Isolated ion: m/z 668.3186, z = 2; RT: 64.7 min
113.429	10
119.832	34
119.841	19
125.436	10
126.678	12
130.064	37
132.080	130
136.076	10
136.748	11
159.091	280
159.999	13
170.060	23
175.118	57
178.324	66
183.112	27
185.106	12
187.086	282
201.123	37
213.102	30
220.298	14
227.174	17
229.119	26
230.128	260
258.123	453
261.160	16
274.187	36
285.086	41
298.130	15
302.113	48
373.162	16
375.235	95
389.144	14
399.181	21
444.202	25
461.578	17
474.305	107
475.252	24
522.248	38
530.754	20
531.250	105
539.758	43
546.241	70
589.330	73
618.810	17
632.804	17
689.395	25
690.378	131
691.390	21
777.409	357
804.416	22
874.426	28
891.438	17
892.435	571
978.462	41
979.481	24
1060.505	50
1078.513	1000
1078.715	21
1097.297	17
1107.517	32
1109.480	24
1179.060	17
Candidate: AWWDSTDVTVR
Chance of being right: 0.99
Modified residues: none
Molecular formula: C60H86N16O19
Theoretical neutral mass: 1334.6255 Da
Precursor mass error: -2.1 ppm
Intensity explained: 75%
Bond coverage: 10 of 10
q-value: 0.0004
Fragment ions: {"1078.51": "y9", "892.44": "y8", "258.12": "b2", "777.41": "y7", "159.09": "immonium W", "230.13": "a2", "690.38": "y6", "474.31": "y4", "531.25": "y9-NH3 2+", "375.24": "y3", "589.33": "y5", "175.12": "y1", "1060.51": "y9-H2O", "302.11": "internal-WD", "539.76": "y9 2+", "201.12": "internal-VT", "274.19": "y2", "874.43": "y8-H2O", "183.11": "internal-VT-H2O", "444.20": "b3", "530.75": "y9-H2O 2+", "632.80": "y10 2+", "389.14": "internal-WDS"}

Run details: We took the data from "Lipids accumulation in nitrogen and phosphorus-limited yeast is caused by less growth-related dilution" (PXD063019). The study covers Yarrowia lipolytica and Rhodotorula toruloides. Sample conditions: strain: IFO0880; material: cells; method: label-free data-dependent acquisition, Orbitrap Fusion Lumos. The proteins underwent trypsin digestion. Which fragmentation method? HCD.